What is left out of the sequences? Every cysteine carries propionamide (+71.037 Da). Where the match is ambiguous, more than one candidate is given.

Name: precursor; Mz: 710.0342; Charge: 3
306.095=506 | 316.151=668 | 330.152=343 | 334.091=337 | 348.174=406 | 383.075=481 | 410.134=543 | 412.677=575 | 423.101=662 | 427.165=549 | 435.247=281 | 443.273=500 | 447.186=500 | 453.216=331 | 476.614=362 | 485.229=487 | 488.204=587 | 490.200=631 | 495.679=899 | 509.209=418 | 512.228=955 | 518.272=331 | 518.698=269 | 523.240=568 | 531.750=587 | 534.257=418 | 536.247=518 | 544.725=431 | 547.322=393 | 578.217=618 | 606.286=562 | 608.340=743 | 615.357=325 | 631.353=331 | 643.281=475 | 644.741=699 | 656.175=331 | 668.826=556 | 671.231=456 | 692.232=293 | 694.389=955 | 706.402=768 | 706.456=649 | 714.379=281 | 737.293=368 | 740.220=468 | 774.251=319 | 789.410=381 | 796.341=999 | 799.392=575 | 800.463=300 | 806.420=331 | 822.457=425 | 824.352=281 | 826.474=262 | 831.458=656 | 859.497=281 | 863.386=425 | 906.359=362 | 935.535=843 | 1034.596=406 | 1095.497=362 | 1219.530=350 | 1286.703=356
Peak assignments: 547.32 is y(4) | 694.39 is y(5) +F | 822.46 is y(6) +Q | 935.54 is y(7) +L | 1034.60 is y(8) +V | 316.15 is b(3) +SEV | 578.22 is b(5) +DM(ox) | 824.35 is b(7) +FV
Sequence: SEVDM(ox)FVAQAVLQFLCLK
Match probability: 0.90
Other possibilities: none
PTMs: oxidation on M5; Monoisotopic mass: 2127.0744 Da; Backbone bonds with an ion: 8 of 17; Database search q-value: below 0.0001; Protein: Golgi to ER traffic protein 4 homolog (GET4, Q7L5D6); Protein's organism: Homo sapiens; Order taken from the database: S1-V3, D4-M5, F6-V7, A8-A10, L15-K18

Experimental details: Sample: Homo sapiens. Conditions of this sample: material: cerebral cortex; clinical group: chronic traumatic encephalopathy; extract: sarkosyl-insoluble fraction. Protein cleavage by trypsin. Source instrument: timsTOF Pro.